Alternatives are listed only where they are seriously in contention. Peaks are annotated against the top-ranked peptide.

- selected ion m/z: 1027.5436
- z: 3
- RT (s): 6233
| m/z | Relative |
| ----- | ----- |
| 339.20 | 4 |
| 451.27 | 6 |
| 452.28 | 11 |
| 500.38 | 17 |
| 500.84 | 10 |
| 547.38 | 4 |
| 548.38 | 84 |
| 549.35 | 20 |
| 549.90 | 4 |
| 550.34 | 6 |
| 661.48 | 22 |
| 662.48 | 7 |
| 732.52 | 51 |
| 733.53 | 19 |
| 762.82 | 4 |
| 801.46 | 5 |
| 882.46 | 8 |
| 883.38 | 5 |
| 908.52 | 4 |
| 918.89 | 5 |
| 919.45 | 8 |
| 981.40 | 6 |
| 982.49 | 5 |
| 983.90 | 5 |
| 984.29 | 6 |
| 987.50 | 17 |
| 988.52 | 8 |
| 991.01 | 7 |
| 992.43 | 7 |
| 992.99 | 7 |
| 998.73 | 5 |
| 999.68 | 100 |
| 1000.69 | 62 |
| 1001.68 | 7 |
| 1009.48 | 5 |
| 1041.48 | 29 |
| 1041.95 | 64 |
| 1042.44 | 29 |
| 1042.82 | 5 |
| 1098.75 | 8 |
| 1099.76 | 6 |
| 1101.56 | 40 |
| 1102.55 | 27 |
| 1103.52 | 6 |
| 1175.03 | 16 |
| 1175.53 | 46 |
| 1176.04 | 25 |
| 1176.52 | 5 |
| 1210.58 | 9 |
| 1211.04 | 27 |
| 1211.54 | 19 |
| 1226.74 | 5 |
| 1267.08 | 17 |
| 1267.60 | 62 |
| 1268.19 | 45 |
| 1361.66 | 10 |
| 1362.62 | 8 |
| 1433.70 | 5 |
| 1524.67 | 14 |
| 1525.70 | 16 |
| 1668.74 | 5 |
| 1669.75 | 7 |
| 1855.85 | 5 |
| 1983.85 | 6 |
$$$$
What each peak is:
451.27,y1
548.38,y2
661.48,y3
732.52,y4
999.68,y7
500.38,y7^2
1098.75,y8
549.90,y8^2
1226.74,y9
1176.04,y18^2
452.28,b1
801.46,b4
987.50,b5
1101.56,b6
1361.66,b8
1524.67,b9
1668.74,b11
992.43,b13^2
1041.95,b14^2
1175.53,b17^2
1211.04,b18^2
1267.60,b19^2
918.89,b12-H2O^2
662.48,y3 iso1
733.53,y4 iso1
988.52,b5 iso1
1000.69,y7 iso1
1099.76,y8 iso1
1102.55,b6 iso1
1362.62,b8 iso1
1525.70,b9 iso1
ID: (+304.21)-FDYAWNPYYGSWQVPGIALPK(+304.21) 99%
Modifications: a TMTpro tag on the N-terminus and a TMTpro tag on K21 | Chemical formula: C138[13C]14H212N28[15N]4O36 | Precursor mass error: -0.1 ppm | Intensity explained: 71% | Cleavages seen: 15 of 20 | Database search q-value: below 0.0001 | Precursor neutral mass: 3079.609 Da | Order not shown by the fragments: D2-Y3, P7-Y8, G10-S11, P15-I17

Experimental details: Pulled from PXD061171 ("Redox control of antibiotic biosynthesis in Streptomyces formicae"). Source species: Streptomyces formicae. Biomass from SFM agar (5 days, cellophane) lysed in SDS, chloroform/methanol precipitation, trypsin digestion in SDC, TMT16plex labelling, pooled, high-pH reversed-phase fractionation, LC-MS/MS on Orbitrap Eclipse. Sample details: material: whole-cell biomass; medium: SFM agar; time: 5 days growth. The enzyme used for digestion was trypsin. Spectra were acquired by CID fragmentation; the instrument was Orbitrap Eclipse. MS2 resolution: low (0.5 m/z tolerance).